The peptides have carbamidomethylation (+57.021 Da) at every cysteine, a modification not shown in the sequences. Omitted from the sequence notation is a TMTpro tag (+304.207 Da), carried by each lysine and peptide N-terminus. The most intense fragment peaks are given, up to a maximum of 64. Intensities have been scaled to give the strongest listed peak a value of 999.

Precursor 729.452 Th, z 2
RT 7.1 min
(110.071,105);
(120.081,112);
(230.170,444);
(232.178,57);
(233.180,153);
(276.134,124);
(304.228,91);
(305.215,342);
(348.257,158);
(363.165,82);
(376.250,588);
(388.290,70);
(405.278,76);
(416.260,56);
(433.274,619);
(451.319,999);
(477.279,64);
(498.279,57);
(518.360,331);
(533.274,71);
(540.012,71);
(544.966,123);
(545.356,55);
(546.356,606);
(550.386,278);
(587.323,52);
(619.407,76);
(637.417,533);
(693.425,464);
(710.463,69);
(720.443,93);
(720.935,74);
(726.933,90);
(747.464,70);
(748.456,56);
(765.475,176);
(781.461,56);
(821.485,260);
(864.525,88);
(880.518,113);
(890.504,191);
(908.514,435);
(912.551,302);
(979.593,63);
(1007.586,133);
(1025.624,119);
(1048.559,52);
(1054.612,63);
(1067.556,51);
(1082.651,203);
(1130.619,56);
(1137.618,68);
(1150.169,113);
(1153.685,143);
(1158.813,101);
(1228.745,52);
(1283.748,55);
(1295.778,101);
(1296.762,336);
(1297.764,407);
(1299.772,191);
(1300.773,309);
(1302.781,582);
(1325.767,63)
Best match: AGIFQSVK (99%)
Modifications: only the fixed ones | Formula: C55[13C]14H114N12[15N]4O17 | Theoretical neutral mass: 1456.8899 Da | Share of listed intensity explained: 63% | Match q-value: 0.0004 | Species: Homo sapiens | Observed mass: 1456.889 Da
Annotation:
imm F	120.081
internal FQ	276.134
whole tag	305.215
a1	348.257
internal FQS	363.165
b1	376.250
a2	405.278
b2	433.274
y1	451.319
a3	518.360
b3	546.356
y2	550.386
y3-H2O	619.407
y3	637.417
b4	693.425
p-H2O 2+	720.443
p-NH3 2+	720.935
y4-H2O	747.464
y4-NH3	748.456
y4	765.475
b5	821.485
a6	880.518
b6-H2O	890.504
b6	908.514
y5	912.551
a7	979.593
b7	1007.586
y6	1025.624
y7	1082.651

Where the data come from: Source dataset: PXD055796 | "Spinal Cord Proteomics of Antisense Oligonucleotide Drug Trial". Taxon: Homo sapiens. The sample: run type: fraction series; material: spinal cord tissue; extract: high-pH reversed-phase peptide fraction; fraction: 28. Proteolysis: trypsin. Setup: Orbitrap Astral, HCD.